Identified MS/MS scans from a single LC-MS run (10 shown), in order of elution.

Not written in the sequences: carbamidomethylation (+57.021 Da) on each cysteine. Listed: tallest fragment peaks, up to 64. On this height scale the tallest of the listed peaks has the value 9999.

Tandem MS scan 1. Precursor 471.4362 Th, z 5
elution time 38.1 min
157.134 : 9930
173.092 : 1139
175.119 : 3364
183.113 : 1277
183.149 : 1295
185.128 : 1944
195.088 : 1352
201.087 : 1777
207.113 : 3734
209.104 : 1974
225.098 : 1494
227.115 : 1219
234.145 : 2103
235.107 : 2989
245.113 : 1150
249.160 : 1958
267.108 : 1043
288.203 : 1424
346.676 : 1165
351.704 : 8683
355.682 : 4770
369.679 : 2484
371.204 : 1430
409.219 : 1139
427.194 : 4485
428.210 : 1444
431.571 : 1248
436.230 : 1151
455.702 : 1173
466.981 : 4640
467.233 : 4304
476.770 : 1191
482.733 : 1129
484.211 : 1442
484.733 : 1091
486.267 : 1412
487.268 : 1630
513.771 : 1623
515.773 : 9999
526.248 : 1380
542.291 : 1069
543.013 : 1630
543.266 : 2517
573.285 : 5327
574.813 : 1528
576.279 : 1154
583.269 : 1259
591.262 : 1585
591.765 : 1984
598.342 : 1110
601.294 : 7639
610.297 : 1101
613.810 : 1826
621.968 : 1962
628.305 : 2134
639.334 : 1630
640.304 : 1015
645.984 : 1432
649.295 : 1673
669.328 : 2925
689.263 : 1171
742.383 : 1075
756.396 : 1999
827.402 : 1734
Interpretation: ALYAAHGDKAEAEAAQKEQHSK (prob. 90%)
Chemical formula: C100H157N31O35 | Order taken from the database: A1-L2, G7-E11, A12-E13, A14-Q16, E18-Q19, S21-K22
Fragment matches: 234.145 y2 +SK, 371.204 y3 +H, 628.305 y5 +EQ, 756.396 y6 +K, 513.771 y9(2+) +AAQ, 613.810 y11(2+) +AE, 576.279 y16(3+), 621.968 y17(3+) +H, 669.328 y19(3+) +AA, 185.128 b2 +AL, 610.297 y5-H2O, 157.134 a2

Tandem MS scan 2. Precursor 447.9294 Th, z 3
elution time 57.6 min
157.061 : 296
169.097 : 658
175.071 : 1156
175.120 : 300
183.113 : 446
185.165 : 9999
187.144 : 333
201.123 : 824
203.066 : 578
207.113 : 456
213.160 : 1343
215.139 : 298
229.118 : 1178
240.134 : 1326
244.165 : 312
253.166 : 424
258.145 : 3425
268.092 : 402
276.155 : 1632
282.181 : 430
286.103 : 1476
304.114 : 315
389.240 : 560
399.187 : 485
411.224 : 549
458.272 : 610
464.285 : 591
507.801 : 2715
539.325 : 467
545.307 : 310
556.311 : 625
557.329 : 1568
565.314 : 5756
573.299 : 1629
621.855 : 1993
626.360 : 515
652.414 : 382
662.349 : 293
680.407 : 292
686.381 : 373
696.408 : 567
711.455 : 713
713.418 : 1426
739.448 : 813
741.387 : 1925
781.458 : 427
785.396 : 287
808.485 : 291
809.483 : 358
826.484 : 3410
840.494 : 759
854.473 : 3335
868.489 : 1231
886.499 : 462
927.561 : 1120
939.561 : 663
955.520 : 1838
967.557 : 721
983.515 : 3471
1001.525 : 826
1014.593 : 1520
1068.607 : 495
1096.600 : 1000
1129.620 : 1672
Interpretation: VIDSTIRPALEK (prob. 99%)
Chemical formula: C59H104N16O19 | Order taken from the database: T5-R7, P8-A9, E11-K12
Fragment matches: 276.155 y2 +EK, 389.240 y3 +L, 557.329 y5 +PA, 927.561 y8 +TIR, 464.285 y8(2+), 1014.593 y9 +S, 507.801 y9(2+), 1129.620 y10 +D, 565.314 y10(2+), 621.855 y11(2+) +I, 213.160 b2 +VI, 258.145 y2-H2O, 696.408 y6-NH3, 809.483 y7-NH3, 556.311 y10-H2O(2+), 185.165 a2, 169.097 int PA, 175.071 int DS-CO, 187.144 int TI-CO, 201.123 int ID-CO, 203.066 int DS, 215.139 int TI, 229.118 int ID, 282.181 int PAL, 286.103 int DST-H2O, 304.114 int DST, 411.224 int PALE, 458.272 int STIR

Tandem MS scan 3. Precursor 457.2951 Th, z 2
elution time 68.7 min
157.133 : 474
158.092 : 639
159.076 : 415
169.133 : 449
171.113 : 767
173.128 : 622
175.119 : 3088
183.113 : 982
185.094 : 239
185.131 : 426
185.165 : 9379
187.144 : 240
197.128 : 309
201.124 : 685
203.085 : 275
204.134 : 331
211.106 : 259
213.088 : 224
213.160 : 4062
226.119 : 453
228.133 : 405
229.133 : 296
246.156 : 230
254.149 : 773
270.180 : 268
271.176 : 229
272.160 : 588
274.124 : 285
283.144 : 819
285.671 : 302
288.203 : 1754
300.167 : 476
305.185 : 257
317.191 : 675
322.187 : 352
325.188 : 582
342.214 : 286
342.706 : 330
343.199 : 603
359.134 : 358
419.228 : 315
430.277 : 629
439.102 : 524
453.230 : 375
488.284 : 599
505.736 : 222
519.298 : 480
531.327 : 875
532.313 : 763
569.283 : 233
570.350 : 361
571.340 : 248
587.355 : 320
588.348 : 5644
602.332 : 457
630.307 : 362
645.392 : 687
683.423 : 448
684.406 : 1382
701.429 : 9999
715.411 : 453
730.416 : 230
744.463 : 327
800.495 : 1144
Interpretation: IVIGTLAAR (prob. 99%)
Chemical formula: C41H76N12O11 | Order taken from the database: none
Fragment matches: 175.119 y1 +R, 246.156 y2 +A, 317.191 y3 +A, 430.277 y4 +L, 531.327 y5 +T, 588.348 y6 +G, 701.429 y7 +I, 800.495 y8 +V, 213.160 b2 +IV, 158.092 y1-NH3, 300.167 y3-NH3, 285.671 y6-H2O(2+), 683.423 y7-H2O, 684.406 y7-NH3, 342.214 y7-H2O(2+), 342.706 y7-NH3(2+), 185.165 a2, 159.076 int GT, 254.149 int IGT-H2O, 272.160 int IGT, 343.199 int GTLA
Probably co-isolated: GLVLINTGK [z=2] - 171.113 b2, 204.134 y2, 270.180 b3, 419.228 y4, 645.392 y6, 744.463 y7

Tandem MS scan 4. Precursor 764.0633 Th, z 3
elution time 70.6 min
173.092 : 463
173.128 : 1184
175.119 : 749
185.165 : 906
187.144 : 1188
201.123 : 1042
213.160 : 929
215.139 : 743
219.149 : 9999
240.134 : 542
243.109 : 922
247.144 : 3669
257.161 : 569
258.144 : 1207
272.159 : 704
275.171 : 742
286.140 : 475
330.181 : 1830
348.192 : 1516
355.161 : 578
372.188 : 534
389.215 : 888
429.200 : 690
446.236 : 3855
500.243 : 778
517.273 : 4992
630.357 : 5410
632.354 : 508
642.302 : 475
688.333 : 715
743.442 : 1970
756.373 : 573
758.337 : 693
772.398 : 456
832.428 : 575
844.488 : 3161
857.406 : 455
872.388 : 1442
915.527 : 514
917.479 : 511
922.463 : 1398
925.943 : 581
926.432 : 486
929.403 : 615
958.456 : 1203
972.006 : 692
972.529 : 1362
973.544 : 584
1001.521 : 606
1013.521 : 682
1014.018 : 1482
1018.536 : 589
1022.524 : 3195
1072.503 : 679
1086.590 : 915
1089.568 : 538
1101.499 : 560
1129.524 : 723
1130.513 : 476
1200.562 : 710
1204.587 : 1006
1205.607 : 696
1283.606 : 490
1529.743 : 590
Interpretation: FVTVANRETADNGATILAGNQK (prob. 99%)
Chemical formula: C97H160N30O34 | Order taken from the database: F1-V2, A5-E8, N12-G13, Q21-K22
Fragment matches: 275.171 y2 +QK, 389.215 y3 +N, 446.236 y4 +G, 517.273 y5 +A, 630.357 y6 +L, 743.442 y7 +I, 844.488 y8 +T, 915.527 y9 +A, 1086.590 y11 +NG, 922.463 y18(2+), 972.006 y19(2+) +V, 1022.524 y20(2+) +T, 247.144 b2 +FV, 348.192 b3 +T, 917.479 b8, 1018.536 b9 +T, 1089.568 b10 +A, 1204.587 b11 +D, 688.333 b13(2+) +NG, 257.161 y2-H2O, 258.144 y2-NH3, 372.188 y3-NH3, 500.243 y5-NH3, 1013.521 y20-H2O(2+), 1014.018 y20-NH3(2+), 330.181 b3-H2O, 1529.743 b15-H2O, 219.149 a2, 173.092 int TA, 173.128 int VT-CO, 187.144 int TI-CO, 201.123 int VT, 215.139 int TI, 243.109 int NQ, 272.159 int TVA

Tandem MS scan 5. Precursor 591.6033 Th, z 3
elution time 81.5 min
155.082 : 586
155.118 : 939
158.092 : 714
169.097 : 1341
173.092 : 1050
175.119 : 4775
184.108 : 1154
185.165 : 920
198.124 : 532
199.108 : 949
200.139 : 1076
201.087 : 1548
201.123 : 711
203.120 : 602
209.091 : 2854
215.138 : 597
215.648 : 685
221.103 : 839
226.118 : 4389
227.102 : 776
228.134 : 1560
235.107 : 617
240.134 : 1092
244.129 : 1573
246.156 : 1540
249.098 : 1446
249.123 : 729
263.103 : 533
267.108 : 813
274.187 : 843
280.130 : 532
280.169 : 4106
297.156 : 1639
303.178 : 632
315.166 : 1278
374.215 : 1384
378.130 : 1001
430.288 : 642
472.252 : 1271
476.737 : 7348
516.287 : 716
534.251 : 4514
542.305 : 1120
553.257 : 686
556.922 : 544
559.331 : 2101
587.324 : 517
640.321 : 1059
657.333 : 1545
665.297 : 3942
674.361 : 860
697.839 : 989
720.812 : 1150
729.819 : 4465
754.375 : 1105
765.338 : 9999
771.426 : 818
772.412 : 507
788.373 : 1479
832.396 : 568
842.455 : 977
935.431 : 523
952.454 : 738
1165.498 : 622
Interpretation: DKAEFDDFMDERVR (prob. 99%)
Chemical formula: C75H113N21O27S | Order taken from the database: F5-D6, F8-M9
Fragment matches: 175.119 y1 +R, 274.187 y2 +V, 430.288 y3 +R, 215.648 y3(2+), 559.331 y4 +E, 280.169 y4(2+), 674.361 y5 +D, 476.737 y7(2+) +FM, 534.251 y8(2+) +D, 665.297 y10(2+) +FD, 729.819 y11(2+) +E, 765.338 y12(2+) +A, 553.257 y13(3+) +K, 244.129 b2 +DK, 315.166 b3 +A, 158.092 y1-NH3, 542.305 y4-NH3, 657.333 y5-NH3, 788.373 y6-NH3, 935.431 y7-NH3, 1165.498 y9-NH3, 720.812 y11-H2O(2+), 226.118 b2-H2O, 227.102 b2-NH3, 297.156 b3-H2O, 173.092 int AE-CO, 200.139 int KA, 201.087 int AE, 235.107 int FD-CO, 263.103 int FD, 378.130 int FDD

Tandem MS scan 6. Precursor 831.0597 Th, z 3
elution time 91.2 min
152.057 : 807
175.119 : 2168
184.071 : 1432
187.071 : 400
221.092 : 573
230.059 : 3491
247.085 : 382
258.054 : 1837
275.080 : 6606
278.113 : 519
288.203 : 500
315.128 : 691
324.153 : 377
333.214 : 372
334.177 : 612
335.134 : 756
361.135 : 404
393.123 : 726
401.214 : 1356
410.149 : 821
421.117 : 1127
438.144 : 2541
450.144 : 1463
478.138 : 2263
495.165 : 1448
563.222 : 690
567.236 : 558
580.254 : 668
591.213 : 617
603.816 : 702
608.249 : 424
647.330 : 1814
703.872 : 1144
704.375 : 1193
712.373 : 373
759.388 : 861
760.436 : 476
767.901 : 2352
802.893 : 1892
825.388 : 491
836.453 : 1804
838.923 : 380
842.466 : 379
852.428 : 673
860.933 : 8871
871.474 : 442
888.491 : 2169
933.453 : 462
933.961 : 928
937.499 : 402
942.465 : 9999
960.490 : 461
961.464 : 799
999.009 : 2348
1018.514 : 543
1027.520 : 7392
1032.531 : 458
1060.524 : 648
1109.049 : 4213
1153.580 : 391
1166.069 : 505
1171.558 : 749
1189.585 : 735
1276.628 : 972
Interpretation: CNYGLYGEQLSGTAFTATRPER (prob. 99%)
Chemical formula: C107H163N31O36S | Order taken from the database: G7-E8, G12-R19, P20-E21
Fragment matches: 175.119 y1 +R, 401.214 y3 +PE, 603.816 y11(2+), 647.330 y12(2+) +S, 703.872 y13(2+) +L, 767.901 y14(2+) +Q, 860.933 y16(2+) +GE, 942.465 y17(2+) +Y, 999.009 y18(2+) +L, 1027.520 y19(2+) +G, 1109.049 y20(2+) +Y, 1166.069 y21(2+) +N, 275.080 b2 +CN, 438.144 b3 +Y, 495.165 b4 +G, 608.249 b5 +L, 712.373 y6-NH3, 960.490 y8-NH3, 1189.585 y11-NH3, 1276.628 y12-NH3, 759.388 y14-NH3(2+), 852.428 y16-NH3(2+), 933.453 y17-H2O(2+), 1018.514 y19-H2O(2+), 258.054 b2-NH3, 421.117 b3-NH3, 478.138 b4-NH3, 247.085 a2, 410.149 a3, 580.254 a5, 825.388 precursor-NH3(3+), 187.071 int GE, 221.092 int YG, 278.113 int NY, 315.128 int GEQ, 334.177 int YGL, 335.134 int NYG, 704.375 y13(2+) iso1, 933.961 y17-H2O(2+) iso1
Probably co-isolated: KGVQFSLQPPEGADTTPGYSVSVK [z=3] - 333.214 y3, 760.436 b7, 836.453 y8, 888.491 b8, 937.499 y9, 1153.580 y11

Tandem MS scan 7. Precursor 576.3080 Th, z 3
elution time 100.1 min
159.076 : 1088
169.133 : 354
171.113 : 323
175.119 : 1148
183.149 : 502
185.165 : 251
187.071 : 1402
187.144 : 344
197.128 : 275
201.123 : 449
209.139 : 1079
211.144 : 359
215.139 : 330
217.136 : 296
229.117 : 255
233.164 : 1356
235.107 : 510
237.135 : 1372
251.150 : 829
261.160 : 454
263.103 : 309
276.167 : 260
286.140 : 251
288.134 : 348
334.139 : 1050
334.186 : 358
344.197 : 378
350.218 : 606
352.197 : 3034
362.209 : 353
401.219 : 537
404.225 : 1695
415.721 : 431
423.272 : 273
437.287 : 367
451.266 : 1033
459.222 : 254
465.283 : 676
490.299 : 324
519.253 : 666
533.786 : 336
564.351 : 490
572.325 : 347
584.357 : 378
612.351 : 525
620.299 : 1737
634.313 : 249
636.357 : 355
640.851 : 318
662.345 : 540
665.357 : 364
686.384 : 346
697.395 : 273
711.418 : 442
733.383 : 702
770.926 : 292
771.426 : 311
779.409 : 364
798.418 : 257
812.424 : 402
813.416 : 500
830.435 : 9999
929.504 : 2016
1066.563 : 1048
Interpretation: ADFITLHVPLTDQTR (prob. 99%)
Chemical formula: C77H123N21O24 | Order taken from the database: A1-D2, T5-L6
Fragment matches: 175.119 y1 +R, 276.167 y2 +T, 404.225 y3 +Q, 519.253 y4 +D, 620.299 y5 +T, 733.383 y6 +L, 830.435 y7 +P, 415.721 y7(2+), 929.504 y8 +V, 1066.563 y9 +H, 533.786 y9(2+), 640.851 y11(2+) +TL, 697.395 y12(2+) +I, 770.926 y13(2+) +F, 187.071 b2 +AD, 334.139 b3 +F, 798.418 b7, 662.345 b12(2+), 812.424 y7-H2O, 813.416 y7-NH3, 159.076 a2, 169.133 int VP-CO, 183.149 int PL-CO, 187.144 int IT-CO, 197.128 int VP, 209.139 int HV-CO, 211.144 int PL, 215.139 int IT, 233.164 int FI-CO, 235.107 int DF-CO, 237.135 int HV, 251.150 int LH, 261.160 int FI, 263.103 int DF, 334.186 int HVP, 344.197 int FIT-H2O, 350.218 int LHV, 352.197 int TLH, 362.209 int FIT, 451.266 int TLHV, 465.283 int ITLH, 771.426 y13(2+) iso1

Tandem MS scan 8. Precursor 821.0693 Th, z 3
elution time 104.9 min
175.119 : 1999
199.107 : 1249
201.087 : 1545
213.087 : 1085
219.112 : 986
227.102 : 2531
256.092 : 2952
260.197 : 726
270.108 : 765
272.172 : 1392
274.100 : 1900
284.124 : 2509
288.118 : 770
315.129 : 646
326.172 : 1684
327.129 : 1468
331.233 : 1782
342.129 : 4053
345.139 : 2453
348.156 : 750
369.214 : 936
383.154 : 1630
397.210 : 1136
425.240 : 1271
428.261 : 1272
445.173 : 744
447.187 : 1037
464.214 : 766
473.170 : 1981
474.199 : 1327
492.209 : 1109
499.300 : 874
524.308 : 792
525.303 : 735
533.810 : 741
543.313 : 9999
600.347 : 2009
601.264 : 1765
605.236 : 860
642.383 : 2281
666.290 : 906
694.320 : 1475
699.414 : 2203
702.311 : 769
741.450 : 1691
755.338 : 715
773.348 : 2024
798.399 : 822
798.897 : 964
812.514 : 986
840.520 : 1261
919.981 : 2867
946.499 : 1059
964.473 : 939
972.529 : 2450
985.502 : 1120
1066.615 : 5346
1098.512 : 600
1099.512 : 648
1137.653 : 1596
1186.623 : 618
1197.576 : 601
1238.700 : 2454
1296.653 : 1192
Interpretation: GSEAFMPEDMKTAPEVVVPDALK (prob. 99%)
Chemical formula: C108H173N25O36S2 | Order taken from the database: G1-E3, P7-K11, P14-E15, P19-D20, L22-K23
Fragment matches: 260.197 y2 +LK, 331.233 y3 +A, 543.313 y5 +PD, 642.383 y6 +V, 741.450 y7 +V, 840.520 y8 +V, 1066.615 y10 +PE, 533.810 y10(2+), 1137.653 y11 +A, 1238.700 y12 +T, 919.981 y17(2+), 985.502 y18(2+) +M, 274.100 b3 +GSE, 345.139 b4 +A, 492.209 b5 +F, 525.303 y5-H2O, 256.092 b3-H2O, 327.129 b4-H2O, 474.199 b5-H2O, 605.236 b6-H2O, 464.214 a5, 199.107 int PE-CO, 201.087 int EA, 213.087 int PD, 219.112 int AF, 227.102 int PE, 270.108 int SEA-H2O, 284.124 int PDA, 288.118 int SEA, 326.172 int PEV, 342.129 int PED, 348.156 int EAF, 397.210 int APEV, 425.240 int PEVV, 473.170 int MPED, 524.308 int PEVVV, 601.264 int PEDMK, 702.311 int PEDMKT
Probably co-isolated: LKGTQSYADIAGADVCIVTAGVPR [z=3] - 175.119 y1, 272.172 y2, 428.261 y4, 499.300 y5, 600.347 y6, 699.414 y7, 964.473 b9, 972.529 y9, 1186.623 y11

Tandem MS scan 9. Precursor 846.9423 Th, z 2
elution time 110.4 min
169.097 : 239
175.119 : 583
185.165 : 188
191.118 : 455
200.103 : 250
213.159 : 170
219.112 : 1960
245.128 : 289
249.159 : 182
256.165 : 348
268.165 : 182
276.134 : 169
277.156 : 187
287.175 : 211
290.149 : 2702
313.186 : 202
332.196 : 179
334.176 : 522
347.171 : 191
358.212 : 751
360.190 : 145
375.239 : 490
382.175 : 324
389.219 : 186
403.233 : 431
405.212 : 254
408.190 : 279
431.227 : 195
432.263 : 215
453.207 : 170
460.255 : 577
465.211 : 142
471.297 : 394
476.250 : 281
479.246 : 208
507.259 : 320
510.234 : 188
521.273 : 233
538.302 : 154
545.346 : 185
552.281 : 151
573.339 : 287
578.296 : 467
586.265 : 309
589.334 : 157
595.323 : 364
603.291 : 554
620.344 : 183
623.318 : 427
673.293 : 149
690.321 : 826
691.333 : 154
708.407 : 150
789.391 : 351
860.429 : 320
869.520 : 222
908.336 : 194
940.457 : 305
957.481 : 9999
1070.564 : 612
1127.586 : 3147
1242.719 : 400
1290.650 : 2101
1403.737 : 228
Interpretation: FAALYGLPAVSPMAER (prob. 99%)
Chemical formula: C78H121N19O21S | Order taken from the database: F1-A2, P12-E15
Fragment matches: 175.119 y1 +R, 603.291 y5, 690.321 y6 +S, 789.391 y7 +V, 860.429 y8 +A, 957.481 y9 +P, 479.246 y9(2+), 1070.564 y10 +L, 1127.586 y11 +G, 1290.650 y12 +Y, 1403.737 y13 +L, 219.112 b2 +FA, 290.149 b3 +A, 403.233 b4 +L, 623.318 b6 +YG, 586.265 y5-NH3, 673.293 y6-NH3, 940.457 y9-NH3, 191.118 a2, 375.239 a4, 595.323 a6, 169.097 int PA, 249.159 int LY-CO, 256.165 int AAL, 268.165 int GLP, 277.156 int LY, 334.176 int LYG, 405.212 int ALYG, 431.227 int YGLP

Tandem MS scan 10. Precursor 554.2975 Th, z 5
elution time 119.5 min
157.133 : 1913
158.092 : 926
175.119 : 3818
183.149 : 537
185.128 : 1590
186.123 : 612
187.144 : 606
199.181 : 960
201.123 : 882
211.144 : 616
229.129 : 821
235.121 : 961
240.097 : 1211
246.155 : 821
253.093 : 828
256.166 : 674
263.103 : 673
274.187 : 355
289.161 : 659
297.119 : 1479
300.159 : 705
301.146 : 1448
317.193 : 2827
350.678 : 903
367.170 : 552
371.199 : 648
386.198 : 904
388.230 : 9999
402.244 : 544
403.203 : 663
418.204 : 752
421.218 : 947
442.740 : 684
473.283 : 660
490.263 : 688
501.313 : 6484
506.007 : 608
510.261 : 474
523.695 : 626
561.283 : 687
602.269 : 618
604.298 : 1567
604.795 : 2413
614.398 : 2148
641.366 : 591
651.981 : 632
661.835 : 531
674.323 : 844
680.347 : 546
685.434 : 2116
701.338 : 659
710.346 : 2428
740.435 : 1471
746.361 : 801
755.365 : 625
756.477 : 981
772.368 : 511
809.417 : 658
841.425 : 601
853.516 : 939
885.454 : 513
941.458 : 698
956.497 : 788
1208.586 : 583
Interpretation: QQGAPHVALAHDPEGKFDLAALIAAAR (prob. 90%)
Chemical formula: C123H195N37O36 | Order taken from the database: Q1-P13, E14-L19
Fragment matches: 175.119 y1 +R, 246.155 y2 +A, 317.193 y3 +A, 388.230 y4 +A, 501.313 y5 +I, 614.398 y6 +L, 685.434 y7 +A, 756.477 y8 +A, 661.835 b13(2+), 158.092 y1-NH3, 371.199 y4-NH3, 240.097 b2-NH3, 297.119 b3-NH3, 367.170 b4-H2O, 602.269 b6-NH3, 301.146 b6-H2O(2+), 701.338 b7-NH3, 350.678 b7-H2O(2+), 772.368 b8-NH3, 386.198 b8-H2O(2+), 885.454 b9-NH3, 442.740 b9-H2O(2+), 956.497 b10-NH3, 1208.586 b12-NH3, 604.298 b12-H2O(2+), 604.795 b12-NH3(2+), 229.129 a2, 157.133 int AL-CO, 185.128 int AL, 186.123 int GK, 253.093 int HD, 256.166 int ALA, 263.103 int FD

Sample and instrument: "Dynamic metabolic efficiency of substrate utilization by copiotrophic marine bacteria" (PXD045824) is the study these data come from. Species in the dataset: Alteromonas macleodii and Ruegeria pomeroyi DSS-3. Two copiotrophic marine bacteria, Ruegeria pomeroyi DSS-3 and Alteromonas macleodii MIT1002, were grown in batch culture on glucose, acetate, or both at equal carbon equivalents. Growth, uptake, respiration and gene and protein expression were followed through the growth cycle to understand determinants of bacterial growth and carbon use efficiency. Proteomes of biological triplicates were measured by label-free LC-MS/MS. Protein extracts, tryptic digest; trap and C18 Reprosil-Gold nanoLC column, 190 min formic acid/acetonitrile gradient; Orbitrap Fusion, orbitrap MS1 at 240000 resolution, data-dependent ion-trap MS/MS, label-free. Digested with trypsin. Instrument: Orbitrap Fusion.